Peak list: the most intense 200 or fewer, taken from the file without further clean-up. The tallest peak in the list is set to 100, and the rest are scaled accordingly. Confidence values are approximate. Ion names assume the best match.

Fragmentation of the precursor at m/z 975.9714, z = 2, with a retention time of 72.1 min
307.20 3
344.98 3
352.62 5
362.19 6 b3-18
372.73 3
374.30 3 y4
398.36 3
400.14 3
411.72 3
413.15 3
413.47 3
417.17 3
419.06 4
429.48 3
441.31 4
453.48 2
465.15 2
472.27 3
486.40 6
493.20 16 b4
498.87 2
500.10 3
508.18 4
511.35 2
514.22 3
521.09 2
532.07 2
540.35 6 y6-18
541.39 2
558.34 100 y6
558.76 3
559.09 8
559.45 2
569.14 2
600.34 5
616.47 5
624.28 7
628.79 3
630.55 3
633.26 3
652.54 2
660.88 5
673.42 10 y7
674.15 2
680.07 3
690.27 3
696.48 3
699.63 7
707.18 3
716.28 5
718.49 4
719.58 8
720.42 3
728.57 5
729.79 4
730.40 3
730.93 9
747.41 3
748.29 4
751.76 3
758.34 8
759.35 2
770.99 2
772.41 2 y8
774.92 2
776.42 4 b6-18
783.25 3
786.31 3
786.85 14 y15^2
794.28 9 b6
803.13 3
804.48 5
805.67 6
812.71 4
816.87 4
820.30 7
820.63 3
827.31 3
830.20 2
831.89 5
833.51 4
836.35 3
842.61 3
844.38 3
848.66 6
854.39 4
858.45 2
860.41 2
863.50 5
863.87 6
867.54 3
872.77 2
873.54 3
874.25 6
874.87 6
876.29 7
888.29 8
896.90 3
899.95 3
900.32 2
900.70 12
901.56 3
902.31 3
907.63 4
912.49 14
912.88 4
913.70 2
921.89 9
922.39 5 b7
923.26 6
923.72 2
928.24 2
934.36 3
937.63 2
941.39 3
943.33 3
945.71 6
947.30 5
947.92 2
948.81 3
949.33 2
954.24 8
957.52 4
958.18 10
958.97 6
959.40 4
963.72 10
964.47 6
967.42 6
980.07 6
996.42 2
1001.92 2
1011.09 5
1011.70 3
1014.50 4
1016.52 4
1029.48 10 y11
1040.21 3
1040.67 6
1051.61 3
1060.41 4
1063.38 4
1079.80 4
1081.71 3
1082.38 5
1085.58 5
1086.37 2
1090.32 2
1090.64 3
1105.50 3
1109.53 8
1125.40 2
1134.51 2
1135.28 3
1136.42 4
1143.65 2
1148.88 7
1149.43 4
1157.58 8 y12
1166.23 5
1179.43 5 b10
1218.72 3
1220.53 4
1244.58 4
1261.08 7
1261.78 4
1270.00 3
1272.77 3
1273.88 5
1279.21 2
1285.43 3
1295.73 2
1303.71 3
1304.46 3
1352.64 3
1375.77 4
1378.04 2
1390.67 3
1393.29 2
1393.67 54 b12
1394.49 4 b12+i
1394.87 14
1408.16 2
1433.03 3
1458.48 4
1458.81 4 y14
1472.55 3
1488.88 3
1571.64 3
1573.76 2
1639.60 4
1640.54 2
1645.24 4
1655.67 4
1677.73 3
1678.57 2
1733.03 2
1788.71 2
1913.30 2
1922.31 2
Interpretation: YSEIWDKEGAVDPSVGAK
Probability: 0.99
Next best: n/a
Molecular formula: C87H131N21O30 | Monoisotopic mass: 1949.9371 Da | Error: -4.5 ppm | Explained intensity: 27% | Backbone bonds with an ion: 8 of 17 | Protein match: Protochlorophyllide reductase (AB1Y20_007409, A0AB34IXR2) | Location: 282-299 | Taxon: Prymnesium parvum | Precursor neutral mass: 1949.928 Da

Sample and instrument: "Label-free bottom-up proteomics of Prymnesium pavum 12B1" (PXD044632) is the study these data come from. Sample source (organism): Prymnesium parvum. Sample details: strain: 12B1; material: lyophilized cell pellet; extract: tryptic peptides (urea/SDS lysate). The digestion used trypsin. The mass spectrometer used was Orbitrap Fusion, with CID as the fragmentation method. Fragment m/z values are accurate only to about 0.5.